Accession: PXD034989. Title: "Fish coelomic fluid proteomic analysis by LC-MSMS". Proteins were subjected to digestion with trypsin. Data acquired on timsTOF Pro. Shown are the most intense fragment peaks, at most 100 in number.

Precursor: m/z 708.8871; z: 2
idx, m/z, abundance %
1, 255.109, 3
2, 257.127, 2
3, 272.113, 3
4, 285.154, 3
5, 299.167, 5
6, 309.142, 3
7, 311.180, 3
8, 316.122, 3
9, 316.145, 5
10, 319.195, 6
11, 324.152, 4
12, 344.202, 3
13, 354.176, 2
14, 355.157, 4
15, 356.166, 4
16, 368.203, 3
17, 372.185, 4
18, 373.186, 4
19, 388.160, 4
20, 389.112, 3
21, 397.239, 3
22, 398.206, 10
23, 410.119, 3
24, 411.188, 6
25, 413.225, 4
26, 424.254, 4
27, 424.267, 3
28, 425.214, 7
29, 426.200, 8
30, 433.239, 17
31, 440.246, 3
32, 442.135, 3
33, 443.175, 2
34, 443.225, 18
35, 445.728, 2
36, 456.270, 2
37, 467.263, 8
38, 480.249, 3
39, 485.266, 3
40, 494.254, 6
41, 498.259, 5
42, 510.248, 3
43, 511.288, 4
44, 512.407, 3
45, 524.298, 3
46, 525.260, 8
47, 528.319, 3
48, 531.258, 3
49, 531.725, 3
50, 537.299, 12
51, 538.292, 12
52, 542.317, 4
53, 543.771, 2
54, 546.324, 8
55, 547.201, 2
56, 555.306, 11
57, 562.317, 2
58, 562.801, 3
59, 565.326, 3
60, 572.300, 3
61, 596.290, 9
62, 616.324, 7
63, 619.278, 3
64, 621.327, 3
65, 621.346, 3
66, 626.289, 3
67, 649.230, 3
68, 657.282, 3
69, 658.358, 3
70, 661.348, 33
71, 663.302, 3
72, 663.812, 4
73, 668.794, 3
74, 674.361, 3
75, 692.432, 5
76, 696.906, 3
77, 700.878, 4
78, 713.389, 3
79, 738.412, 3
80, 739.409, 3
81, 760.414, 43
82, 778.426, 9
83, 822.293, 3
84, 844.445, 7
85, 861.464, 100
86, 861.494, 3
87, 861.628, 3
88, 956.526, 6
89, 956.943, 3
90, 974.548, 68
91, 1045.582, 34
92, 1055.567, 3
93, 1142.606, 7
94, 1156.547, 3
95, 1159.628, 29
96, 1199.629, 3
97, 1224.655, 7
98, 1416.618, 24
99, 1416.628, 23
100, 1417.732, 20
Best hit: ASVNALTVDLNTAK
Estimated confidence: 99%
Close rivals: n/a
Elemental formula: C60H105N17O22; Theoretical neutral mass: 1415.7620 Da; Precursor error: -1.7 ppm; Share of listed intensity explained: 55%; Cleavages seen: 10 of 13; Precursor neutral mass: 1415.760 Da; Order taken from the database: A1-V3, A13-K14
Annotated peaks: int. VNA 285.15, y3 319.20, b4-18 354.18, b4-17 355.16, b4 372.19, b5-18 425.21, b5-17 426.20, y4 433.24, b5 443.23, y5-18 528.32, b6-18 538.29, y5 546.32, y12-17^2 621.35, y6 661.35, b8-18 738.41, y7 760.41, y8-17 844.45, y8 861.46, y9-18 956.53, y9 974.55, y10 1045.58, y11-17 1142.61, y11 1159.63, b12 1199.63